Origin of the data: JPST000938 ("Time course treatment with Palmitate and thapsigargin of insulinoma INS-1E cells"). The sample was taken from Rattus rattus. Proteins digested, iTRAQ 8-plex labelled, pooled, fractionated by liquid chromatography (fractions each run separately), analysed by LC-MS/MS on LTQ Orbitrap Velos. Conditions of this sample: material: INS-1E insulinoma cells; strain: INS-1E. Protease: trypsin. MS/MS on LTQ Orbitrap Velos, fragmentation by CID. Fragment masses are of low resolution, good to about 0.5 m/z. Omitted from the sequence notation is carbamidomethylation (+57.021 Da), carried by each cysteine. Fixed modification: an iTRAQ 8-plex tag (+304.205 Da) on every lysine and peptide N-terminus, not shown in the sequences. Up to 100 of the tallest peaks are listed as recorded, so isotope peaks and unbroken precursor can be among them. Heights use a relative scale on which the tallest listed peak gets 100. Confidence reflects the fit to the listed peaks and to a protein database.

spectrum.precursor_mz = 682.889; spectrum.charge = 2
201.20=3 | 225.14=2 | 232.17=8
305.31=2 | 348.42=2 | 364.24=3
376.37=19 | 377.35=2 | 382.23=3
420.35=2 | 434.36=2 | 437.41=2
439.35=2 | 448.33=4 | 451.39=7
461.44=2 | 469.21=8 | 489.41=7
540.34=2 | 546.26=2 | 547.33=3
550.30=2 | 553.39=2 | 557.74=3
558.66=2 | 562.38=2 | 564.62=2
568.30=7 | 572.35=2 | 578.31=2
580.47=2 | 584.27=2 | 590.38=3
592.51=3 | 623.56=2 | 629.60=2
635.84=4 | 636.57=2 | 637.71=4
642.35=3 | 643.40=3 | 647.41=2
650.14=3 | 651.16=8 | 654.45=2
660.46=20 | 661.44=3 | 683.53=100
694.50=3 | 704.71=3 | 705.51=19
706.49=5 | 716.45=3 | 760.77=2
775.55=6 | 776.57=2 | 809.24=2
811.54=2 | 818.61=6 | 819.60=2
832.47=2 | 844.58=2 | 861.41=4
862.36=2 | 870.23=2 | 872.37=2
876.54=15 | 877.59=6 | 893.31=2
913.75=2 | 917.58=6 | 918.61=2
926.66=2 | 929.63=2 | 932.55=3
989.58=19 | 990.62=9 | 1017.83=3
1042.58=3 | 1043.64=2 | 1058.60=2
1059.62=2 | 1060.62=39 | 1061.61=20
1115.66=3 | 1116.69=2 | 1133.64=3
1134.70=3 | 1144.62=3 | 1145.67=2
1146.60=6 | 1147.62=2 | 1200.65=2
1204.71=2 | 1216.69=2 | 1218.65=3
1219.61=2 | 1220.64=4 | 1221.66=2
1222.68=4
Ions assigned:
ion	m/z
y2 +GR	232.17
y4 +SE	448.33
y5 +V	547.33
y6 +L	660.46
y7 +D	775.55
y8 +T	876.54
y9 +L	989.58
b1 +A	376.37
b2 +L	489.41
b3 +T	590.38
b4 +D	705.51
b5 +L	818.61
b6 +V	917.58
b8 +SE	1133.64
b8-H2O	1115.66
a1	348.42
a2	461.44
a3	562.38
b1 iso1	377.35
y6 iso1	661.44
b4 iso1	706.49
y7 iso1	776.57
b5 iso1	819.60
y8 iso1	877.59
b6 iso1	918.61
y9 iso1	990.62
b8-H2O iso1	1116.69
b8 iso1	1134.70
Likeliest peptide: ALTDLVSEGR
Confidence: firm
Competing matches: nothing close
PTMs: only the fixed ones
Chemical formula: C51[13C]7H101N16[15N]O20
Calculated mass: 1363.7614 Da
Explained intensity: 34%
Backbone bonds with an ion: 7 of 9
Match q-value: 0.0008
From protein: Insulin receptor substrate 2 (Irs2, F1MAL5)
Measured neutral mass: 1363.763 Da
Order not shown by the fragments: S7-E8, G9-R10